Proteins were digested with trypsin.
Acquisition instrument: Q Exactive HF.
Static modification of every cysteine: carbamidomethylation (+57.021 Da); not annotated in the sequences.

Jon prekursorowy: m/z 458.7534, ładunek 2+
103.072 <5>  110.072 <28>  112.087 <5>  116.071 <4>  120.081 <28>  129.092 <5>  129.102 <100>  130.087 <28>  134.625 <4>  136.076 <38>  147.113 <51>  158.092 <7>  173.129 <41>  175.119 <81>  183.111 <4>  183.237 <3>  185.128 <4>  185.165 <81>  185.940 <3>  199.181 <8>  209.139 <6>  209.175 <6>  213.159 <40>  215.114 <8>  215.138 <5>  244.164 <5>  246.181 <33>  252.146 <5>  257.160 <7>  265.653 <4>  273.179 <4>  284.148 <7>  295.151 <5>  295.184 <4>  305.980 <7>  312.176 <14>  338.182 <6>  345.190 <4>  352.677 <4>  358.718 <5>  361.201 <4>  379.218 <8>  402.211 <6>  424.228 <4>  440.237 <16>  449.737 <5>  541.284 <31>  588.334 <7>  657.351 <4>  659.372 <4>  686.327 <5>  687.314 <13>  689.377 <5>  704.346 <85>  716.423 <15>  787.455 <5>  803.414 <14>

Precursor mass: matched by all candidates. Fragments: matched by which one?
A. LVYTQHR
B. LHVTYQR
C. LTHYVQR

LVYTQHR, option A. Matched b and y ions by option: 9 for A, 4 for B and 4 for C.

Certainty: 99%
Explained peaks: 110.072 H immonium | 112.087 R-17 immonium | 136.076 Y immonium | 158.092 y1-17 | 175.119 y1 | 185.165 a2 | 213.159 b2 | 295.151 y2-17 | 312.176 y2 | 352.677 y5(2+) | 402.211 y6(2+) | 440.237 y3 | 541.284 y4 | 687.314 y5-17 | 704.346 y5 | 803.414 y6